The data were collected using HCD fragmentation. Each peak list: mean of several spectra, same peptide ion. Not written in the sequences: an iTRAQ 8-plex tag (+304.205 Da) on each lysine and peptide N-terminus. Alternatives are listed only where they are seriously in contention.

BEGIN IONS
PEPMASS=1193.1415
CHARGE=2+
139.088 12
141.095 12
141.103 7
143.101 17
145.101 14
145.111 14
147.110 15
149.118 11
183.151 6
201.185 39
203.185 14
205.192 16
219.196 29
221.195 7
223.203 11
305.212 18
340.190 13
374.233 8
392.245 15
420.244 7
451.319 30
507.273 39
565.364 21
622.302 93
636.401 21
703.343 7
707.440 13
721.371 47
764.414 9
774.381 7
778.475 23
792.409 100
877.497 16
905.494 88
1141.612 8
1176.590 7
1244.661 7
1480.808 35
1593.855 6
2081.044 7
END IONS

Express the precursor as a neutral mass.
2384.268 Da [(m/z − 1.00728) × 2].

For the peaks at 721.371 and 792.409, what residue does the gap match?
The gap comes to 71.038. The residue that fits is alanine (A), residue mass 71.037.

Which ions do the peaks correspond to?
792.409: b5, 622.302: b3, 905.494: b6, 721.371: b4, 507.273: b2, 1480.808: y11, 451.319: y1, 778.475: y5, 565.364: y2, 636.401: y3, 305.212: whole tag, 877.497: a6, 392.245: b1, 707.440: y4, 340.190: internal-PLE, 764.414: a5, 1141.612: y8, 703.343: internal-PLEFTD, 1244.661: b9

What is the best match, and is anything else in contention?
SDDVALPLEFTDAAANK
Conf.: 99%
Could also be: n/a

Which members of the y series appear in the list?
y1, y2, y3, y4, y5, y8 and y11.

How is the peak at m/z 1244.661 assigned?
m/z 1244.661, ion b9, the first 9 residues (SDDVALPLE), charge 1+.

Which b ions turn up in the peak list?
b1, b2, b3, b4, b5, b6 and b9.

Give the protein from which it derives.
Iron-sulfur cluster insertion protein ErpA (erpA, P0ACC3), residues 2 to 18.